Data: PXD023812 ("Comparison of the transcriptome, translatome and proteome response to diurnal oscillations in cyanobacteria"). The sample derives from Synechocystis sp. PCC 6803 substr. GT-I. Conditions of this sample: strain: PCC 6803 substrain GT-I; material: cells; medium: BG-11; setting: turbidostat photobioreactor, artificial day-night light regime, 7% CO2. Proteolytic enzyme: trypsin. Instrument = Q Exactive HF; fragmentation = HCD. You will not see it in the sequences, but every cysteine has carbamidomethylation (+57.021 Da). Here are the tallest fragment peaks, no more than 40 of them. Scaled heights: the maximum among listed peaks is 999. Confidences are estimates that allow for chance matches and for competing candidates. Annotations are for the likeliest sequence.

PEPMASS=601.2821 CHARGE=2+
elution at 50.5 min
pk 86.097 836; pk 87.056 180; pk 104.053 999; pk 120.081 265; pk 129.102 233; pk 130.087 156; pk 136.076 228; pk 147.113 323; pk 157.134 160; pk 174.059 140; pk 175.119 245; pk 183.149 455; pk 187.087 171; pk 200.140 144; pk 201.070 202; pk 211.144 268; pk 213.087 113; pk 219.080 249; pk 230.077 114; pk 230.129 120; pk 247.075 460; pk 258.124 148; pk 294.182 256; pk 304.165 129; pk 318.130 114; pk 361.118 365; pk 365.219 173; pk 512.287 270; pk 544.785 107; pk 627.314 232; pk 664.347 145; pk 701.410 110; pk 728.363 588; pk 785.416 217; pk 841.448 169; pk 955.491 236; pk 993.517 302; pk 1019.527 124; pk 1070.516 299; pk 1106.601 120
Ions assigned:
y1 147.113
y2 294.182
y3 365.219
y4 512.287
y5 627.314
y6 728.363
y7 841.448
y8 955.491
y9 1070.516
b2 247.075
b3 361.118
y1-H2O 129.102
y1-NH3 130.087
a2 219.080
internal-DN 230.077
Imm-L/I 86.097
Imm-N 87.056
Imm-M 104.053
Imm-F 120.081
ID: MDNLTDFAFK (confidence 0.99)
Molecular formula: C54H80N12O17S | Calculated mass: 1200.5485 Da | Precursor neutral mass: 1200.550 Da | Order taken from the database: none